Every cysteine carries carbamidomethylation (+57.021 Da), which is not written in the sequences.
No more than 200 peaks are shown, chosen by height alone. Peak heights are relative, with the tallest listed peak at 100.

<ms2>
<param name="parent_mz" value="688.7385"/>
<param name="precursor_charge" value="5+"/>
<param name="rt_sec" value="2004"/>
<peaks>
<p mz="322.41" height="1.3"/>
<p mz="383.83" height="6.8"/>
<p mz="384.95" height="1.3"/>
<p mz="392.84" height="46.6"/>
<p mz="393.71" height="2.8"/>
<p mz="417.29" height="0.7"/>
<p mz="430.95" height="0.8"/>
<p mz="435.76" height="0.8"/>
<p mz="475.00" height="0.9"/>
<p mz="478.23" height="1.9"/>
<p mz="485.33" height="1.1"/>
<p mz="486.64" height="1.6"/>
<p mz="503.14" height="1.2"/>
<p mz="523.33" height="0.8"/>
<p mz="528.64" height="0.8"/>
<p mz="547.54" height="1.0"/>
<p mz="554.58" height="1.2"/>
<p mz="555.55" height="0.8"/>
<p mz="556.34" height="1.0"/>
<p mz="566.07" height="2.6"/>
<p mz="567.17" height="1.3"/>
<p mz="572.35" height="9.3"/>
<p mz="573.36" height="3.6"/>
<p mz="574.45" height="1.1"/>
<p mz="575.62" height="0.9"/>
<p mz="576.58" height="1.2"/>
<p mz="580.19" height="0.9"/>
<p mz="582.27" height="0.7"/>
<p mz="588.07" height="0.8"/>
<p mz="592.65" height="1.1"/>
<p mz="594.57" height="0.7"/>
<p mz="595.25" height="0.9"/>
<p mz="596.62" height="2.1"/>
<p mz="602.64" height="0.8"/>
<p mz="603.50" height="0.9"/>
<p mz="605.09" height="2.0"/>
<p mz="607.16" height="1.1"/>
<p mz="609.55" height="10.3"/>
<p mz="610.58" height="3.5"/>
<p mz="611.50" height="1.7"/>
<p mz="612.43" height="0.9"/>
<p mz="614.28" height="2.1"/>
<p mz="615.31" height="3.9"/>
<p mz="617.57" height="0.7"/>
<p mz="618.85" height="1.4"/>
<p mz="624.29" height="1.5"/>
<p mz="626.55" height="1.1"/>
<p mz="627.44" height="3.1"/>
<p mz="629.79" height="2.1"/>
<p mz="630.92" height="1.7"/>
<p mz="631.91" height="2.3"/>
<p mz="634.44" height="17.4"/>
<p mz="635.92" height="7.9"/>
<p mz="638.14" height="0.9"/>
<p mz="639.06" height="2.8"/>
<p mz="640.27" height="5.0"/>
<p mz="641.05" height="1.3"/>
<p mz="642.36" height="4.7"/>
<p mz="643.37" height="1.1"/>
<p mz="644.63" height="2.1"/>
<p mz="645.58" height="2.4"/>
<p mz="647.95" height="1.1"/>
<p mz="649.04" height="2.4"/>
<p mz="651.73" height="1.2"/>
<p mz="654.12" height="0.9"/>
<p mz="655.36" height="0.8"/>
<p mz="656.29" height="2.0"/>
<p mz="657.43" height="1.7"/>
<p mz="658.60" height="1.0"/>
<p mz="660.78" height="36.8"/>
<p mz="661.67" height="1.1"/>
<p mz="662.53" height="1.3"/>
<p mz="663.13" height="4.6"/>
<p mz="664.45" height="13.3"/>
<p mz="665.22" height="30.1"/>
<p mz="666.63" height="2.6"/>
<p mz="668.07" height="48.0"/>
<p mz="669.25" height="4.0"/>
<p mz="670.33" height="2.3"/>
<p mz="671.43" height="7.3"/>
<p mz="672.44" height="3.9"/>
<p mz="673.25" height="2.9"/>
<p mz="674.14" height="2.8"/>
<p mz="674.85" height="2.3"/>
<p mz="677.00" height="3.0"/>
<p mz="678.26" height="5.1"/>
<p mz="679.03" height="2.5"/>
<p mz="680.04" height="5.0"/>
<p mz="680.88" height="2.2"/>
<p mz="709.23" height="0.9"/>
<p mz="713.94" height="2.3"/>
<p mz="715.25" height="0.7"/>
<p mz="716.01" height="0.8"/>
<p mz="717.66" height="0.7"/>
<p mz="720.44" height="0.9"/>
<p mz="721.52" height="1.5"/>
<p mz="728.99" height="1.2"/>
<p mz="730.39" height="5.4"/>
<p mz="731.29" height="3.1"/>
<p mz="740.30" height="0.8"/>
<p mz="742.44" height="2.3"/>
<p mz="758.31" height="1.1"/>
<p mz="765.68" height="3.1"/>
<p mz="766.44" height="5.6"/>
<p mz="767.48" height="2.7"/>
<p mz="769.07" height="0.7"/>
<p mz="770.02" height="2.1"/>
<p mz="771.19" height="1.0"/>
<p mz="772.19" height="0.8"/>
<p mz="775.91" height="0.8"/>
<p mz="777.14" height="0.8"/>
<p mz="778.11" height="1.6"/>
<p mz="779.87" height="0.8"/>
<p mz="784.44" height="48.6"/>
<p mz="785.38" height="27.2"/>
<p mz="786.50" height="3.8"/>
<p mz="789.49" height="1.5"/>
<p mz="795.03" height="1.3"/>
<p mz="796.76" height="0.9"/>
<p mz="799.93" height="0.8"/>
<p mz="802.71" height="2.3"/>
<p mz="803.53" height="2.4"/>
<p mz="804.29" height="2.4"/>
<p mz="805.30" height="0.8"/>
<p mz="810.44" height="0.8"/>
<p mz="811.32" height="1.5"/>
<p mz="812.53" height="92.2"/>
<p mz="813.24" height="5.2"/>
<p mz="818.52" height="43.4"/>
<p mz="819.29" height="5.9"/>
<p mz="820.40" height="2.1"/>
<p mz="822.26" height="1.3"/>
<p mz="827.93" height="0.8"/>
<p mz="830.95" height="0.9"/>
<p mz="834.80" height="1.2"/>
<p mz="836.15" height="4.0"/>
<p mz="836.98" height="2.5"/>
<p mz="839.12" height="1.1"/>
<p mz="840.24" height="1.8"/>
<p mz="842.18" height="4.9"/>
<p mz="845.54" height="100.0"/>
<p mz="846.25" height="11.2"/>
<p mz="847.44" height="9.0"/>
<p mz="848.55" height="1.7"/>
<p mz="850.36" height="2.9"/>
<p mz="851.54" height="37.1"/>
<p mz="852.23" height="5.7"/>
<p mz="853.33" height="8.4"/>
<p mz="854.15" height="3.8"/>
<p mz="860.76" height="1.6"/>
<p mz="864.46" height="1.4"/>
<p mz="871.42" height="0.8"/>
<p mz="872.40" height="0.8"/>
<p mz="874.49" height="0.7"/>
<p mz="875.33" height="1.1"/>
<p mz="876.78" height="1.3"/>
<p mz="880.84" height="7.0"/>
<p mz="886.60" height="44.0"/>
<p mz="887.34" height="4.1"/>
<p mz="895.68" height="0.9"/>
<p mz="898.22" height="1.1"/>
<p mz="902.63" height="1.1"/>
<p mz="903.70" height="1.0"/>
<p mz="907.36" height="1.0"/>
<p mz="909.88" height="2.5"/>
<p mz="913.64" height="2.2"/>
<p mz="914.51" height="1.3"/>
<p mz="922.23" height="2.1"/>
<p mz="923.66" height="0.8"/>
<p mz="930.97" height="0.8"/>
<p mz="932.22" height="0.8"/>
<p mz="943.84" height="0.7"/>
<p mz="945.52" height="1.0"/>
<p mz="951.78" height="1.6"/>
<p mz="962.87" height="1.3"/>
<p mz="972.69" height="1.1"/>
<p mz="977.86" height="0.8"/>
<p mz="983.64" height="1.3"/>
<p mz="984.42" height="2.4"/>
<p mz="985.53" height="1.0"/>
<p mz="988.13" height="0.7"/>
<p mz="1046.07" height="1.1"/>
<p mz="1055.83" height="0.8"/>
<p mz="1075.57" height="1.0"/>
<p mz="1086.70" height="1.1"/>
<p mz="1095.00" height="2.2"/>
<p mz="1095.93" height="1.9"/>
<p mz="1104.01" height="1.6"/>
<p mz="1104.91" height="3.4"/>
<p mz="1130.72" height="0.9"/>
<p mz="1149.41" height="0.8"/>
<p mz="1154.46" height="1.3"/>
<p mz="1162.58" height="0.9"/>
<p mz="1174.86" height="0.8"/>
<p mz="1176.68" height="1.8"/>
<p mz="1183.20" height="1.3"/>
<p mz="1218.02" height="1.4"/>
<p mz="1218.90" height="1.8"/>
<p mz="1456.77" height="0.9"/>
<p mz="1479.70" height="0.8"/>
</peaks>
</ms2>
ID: unassigned
Precursor neutral mass: 3438.656 Da

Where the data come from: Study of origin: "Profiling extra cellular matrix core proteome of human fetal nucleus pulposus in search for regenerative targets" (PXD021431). In terms of species, the sample is from Homo sapiens. Conditions of this sample: material: nucleus pulposus tissue; extract: total protein (RIPA and 2% SDS), SDS-PAGE pre-fractionated. The protease used was trypsin. For these measurements the instrument was LTQ Orbitrap Velos and fragmentation was done by CID. MS2 resolution: low (0.5 m/z tolerance).